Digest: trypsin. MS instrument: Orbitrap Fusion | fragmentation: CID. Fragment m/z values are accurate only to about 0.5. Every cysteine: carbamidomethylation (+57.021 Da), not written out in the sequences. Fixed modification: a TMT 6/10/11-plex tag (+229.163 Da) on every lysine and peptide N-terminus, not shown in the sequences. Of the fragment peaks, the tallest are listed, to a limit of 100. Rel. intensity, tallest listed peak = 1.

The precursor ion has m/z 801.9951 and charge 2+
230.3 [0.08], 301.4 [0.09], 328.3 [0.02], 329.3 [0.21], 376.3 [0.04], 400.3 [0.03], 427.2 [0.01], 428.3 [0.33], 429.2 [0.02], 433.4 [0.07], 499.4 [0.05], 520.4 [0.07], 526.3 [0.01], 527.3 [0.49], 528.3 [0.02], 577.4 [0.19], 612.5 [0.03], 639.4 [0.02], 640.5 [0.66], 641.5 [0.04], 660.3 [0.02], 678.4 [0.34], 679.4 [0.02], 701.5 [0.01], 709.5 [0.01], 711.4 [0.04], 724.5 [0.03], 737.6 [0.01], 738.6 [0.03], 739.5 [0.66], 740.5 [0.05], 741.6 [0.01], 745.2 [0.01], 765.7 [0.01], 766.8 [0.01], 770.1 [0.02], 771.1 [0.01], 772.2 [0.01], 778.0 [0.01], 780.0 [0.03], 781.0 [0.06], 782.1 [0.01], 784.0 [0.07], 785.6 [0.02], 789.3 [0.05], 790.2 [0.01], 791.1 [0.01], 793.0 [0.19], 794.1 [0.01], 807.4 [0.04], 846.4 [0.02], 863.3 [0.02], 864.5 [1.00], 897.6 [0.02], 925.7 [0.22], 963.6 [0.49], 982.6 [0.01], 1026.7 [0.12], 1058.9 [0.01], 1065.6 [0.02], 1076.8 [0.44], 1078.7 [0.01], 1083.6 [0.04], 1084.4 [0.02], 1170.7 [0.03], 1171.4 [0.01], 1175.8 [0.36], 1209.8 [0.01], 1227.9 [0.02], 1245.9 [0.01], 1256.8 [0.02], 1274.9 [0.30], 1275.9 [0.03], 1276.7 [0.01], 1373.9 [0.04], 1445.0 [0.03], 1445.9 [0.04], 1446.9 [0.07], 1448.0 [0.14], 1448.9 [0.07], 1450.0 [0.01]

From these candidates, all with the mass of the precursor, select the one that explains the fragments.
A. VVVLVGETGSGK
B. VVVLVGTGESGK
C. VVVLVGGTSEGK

Pick A, VVVLVGETGSGK. Number of matched b and y ions: 21 for A, 18 for B and 15 for C.

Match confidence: 99%
Explained peaks: 376.3 (y1) | 433.4 (y2) | 520.4 (y3) | 577.4 (y4) | 678.4 (y5) | 807.4 (y6) | 864.5 (y7) | 963.6 (y8) | 1076.8 (y9) | 1175.8 (y10) | 1274.9 (y11) | 329.3 (b1) | 428.3 (b2) | 527.3 (b3) | 640.5 (b4) | 739.5 (b5) | 925.7 (b7) | 1026.7 (b8) | 1083.6 (b9) | 1170.7 (b10) | 301.4 (a1) | 400.3 (a2) | 499.4 (a3) | 612.5 (a4) | 897.6 (a7) | 793.0 (p-H2O(2+)) | 429.2 (b2 isotope) | 528.3 (b3 isotope) | 641.5 (b4 isotope) | 679.4 (y5 isotope) | 740.5 (b5 isotope) | 1275.9 (y11 isotope)